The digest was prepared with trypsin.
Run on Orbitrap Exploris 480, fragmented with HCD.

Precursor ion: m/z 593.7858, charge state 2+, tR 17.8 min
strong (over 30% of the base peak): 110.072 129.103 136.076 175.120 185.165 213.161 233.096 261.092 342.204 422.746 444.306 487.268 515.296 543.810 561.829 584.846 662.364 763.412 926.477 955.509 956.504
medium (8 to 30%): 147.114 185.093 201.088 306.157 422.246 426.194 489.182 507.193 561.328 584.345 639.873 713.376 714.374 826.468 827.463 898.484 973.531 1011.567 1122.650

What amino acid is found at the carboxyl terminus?
Lysine (K)

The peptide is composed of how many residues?
The peptide is 9 residues long.

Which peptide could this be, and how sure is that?
EMYTFPDRK (prob. 99%)

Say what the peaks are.
129.103 → y1-H2O+
136.076 → immonium Y
147.114 → y1+
233.096 → a2+
261.092 → b2+
507.193 → b4-H2O+
515.296 → y4+
662.364 → y5+
763.412 → y6+
926.477 → y7+

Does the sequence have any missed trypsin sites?
missed=1; after R8.

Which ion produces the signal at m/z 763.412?
That's y6+ at m/z 763.412, in other words the last 6 residues (TFPDRK), charge 1+.